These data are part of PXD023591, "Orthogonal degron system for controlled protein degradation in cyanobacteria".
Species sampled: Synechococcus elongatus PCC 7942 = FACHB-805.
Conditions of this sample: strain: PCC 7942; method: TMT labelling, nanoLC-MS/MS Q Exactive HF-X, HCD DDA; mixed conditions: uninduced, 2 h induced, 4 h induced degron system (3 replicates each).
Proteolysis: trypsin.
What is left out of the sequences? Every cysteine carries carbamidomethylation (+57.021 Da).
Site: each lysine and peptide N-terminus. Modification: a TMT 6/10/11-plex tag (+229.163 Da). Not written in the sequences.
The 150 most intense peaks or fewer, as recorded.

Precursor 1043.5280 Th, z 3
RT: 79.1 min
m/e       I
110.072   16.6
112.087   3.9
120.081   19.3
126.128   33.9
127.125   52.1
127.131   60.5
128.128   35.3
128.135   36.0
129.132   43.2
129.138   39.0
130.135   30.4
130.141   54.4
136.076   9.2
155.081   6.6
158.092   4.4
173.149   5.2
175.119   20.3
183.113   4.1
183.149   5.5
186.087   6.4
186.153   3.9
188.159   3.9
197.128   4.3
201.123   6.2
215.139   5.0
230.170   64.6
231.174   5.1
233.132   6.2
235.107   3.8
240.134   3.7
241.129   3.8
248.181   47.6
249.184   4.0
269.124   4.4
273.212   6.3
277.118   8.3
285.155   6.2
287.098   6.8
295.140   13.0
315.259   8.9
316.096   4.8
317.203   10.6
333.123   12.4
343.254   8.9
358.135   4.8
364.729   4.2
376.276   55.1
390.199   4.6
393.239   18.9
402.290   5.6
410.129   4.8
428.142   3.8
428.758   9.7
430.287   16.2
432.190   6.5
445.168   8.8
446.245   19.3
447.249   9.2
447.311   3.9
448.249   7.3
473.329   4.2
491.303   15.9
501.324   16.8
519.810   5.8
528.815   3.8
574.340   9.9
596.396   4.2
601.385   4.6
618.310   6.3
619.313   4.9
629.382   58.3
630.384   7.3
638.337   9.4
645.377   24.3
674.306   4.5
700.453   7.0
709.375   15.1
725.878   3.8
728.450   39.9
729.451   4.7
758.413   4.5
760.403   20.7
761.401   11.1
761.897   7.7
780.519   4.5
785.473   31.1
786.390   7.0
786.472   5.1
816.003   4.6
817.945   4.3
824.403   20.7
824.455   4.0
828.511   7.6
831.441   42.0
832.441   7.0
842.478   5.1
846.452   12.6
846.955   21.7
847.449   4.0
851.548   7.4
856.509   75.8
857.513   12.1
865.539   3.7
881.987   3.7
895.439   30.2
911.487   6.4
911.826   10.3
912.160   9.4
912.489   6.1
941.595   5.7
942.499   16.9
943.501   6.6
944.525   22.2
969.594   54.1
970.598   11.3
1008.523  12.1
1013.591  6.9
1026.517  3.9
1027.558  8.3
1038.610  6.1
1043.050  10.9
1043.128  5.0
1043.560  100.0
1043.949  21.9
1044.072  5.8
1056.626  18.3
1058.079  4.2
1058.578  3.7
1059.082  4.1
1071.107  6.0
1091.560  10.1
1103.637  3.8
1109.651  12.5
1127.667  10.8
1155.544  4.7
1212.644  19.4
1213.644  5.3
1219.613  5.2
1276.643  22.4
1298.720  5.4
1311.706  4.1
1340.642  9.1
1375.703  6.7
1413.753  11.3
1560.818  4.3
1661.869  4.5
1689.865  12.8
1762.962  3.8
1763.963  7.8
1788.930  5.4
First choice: SIAQVGAISAGNDFEVGQM(+15.99)IADAM(+15.99)DK
Match confidence: 99%
Calculated mass: 3127.5571 Da; Share of listed intensity explained: 66%; Backbone bonds with an ion: 22 of 25; Observed mass: 3127.562 Da
Assigned peaks:
m/z 376.276: y(1) +K
m/z 491.303: y(2) +D
m/z 638.337: y(3) +M(+15.99)
m/z 709.375: y(4) +A
m/z 824.403: y(5) +D
m/z 895.439: y(6) +A
m/z 1008.523: y(7) +I
m/z 1340.642: y(10) +GQM(+15.99)
m/z 317.203: b(1) +S
m/z 430.287: b(2) +I
m/z 501.324: b(3) +A
m/z 629.382: b(4) +Q
m/z 728.450: b(5) +V
m/z 785.473: b(6) +G
m/z 856.509: b(7) +A
m/z 969.594: b(8) +I
m/z 1056.626: b(9) +S
m/z 1127.667: b(10) +A
m/z 1298.720: b(12) +GN
m/z 1413.753: b(13) +D
m/z 1560.818: b(14) +F
m/z 1689.865: b(15) +E
m/z 1788.930: b(16) +V
m/z 574.340: y(3)-CH4SO
m/z 645.377: y(4)-CH4SO
m/z 760.403: y(5)-CH4SO
m/z 831.441: y(6)-CH4SO
m/z 944.525: y(7)-CH4SO
m/z 1091.560: y(8)-CH4SO
m/z 1219.613: y(9)-CH4SO
m/z 1276.643: y(10)-CH4SO
m/z 1375.703: y(11)-CH4SO
m/z 1038.610: b(9)-H2O
m/z 1109.651: b(10)-H2O
m/z 402.290: a(2)
m/z 473.329: a(3)
m/z 601.385: a(4)
m/z 700.453: a(5)
m/z 828.511: a(7)
m/z 941.595: a(8)
m/z 1661.869: a(15)
m/z 158.092: GQ-CO internal
m/z 183.113: IS-H2O internal
m/z 186.087: GQ internal
m/z 201.123: IS internal
m/z 277.118: FE internal
m/z 285.155: QVG internal
m/z 287.098: GND internal
m/z 333.123: GQM(+15.99) internal
m/z 358.135: AGND internal
m/z 432.190: VGQM(+15.99) internal
m/z 120.081: imm. F
m/z 230.170: intact tag
m/z 126.128: tag reporter
m/z 127.125: tag reporter
m/z 127.131: tag reporter
m/z 128.128: tag reporter
m/z 128.135: tag reporter
m/z 129.132: tag reporter
m/z 129.138: tag reporter
m/z 130.135: tag reporter
m/z 130.141: tag reporter
m/z 231.174: intact tag M+1
m/z 630.384: b(4) M+1
m/z 729.451: b(5) M+1
m/z 761.401: y(5)-CH4SO M+1
m/z 786.472: b(6) M+1
m/z 832.441: y(6)-CH4SO M+1
m/z 857.513: b(7) M+1
m/z 970.598: b(8) M+1